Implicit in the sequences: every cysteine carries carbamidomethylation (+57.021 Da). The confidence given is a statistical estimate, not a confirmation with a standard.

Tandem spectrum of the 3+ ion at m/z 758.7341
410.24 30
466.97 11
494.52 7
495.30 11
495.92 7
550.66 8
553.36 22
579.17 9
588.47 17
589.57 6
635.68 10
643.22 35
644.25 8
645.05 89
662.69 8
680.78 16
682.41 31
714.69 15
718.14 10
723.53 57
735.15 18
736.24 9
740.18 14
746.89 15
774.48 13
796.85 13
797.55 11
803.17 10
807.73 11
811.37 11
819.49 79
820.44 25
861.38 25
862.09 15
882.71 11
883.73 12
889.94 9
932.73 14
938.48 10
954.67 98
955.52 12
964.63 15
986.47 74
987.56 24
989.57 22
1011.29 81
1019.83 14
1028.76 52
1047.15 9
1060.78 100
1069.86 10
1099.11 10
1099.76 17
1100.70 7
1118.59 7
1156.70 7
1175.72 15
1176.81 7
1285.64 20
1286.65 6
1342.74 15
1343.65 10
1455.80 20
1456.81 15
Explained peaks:
y5: 553.36
y6: 682.41
y7: 819.49
y7^2+: 410.24
y8^2+: 466.97
y9: 989.57
y10: 1118.59
y11: 1175.72
y11^2+: 588.47
y12^2+: 645.05
y15^2+: 807.73
y18^2+: 1028.76
y19^3+: 735.15
b4: 495.30
b6: 774.48
b8: 986.47
b10: 1156.70
b11: 1285.64
b12: 1342.74
b13: 1455.80
b14^2+: 796.85
b15^2+: 861.38
b16^2+: 889.94
b17^2+: 954.67
b18^2+: 1011.29
b19^2+: 1060.78
b11^2+ or y17^3+: 643.22
y7 13C: 820.44
b8 13C: 987.56
y11 13C: 1176.81
b11 13C: 1286.65
b12 13C: 1343.65
b13 13C: 1456.81
ID: AFEFR[Label:13C(6)15N(4)]LPDIGEGIHEGEIVK[Label:13C(6)15N(2)] [secure, 99%]
PTMs: a heavy SILAC label on R5 and a heavy SILAC label on K20 | Formula: C91[13C]12H158N20[15N]6O31 | Calculated monoisotopic mass: 2273.1811 Da | Intensity explained: 72% | Cleavages seen: 17 of 19 | Neutral mass: 2273.180 Da | Residues whose order the peaks leave open: E3-F4, P7-D8

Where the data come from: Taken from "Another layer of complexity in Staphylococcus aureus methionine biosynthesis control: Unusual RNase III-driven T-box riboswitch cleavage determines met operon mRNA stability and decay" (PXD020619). Taxon: Staphylococcus aureus subsp. aureus str. Newman. Conditions of this sample: strain: Newman; material: cells; medium: chemically defined medium without methionine; treatment: methionine addition after methionine deprivation; dose: 10 mM methionine. Proteolysis was carried out with trypsin. MS2 resolution: low (0.5 m/z tolerance).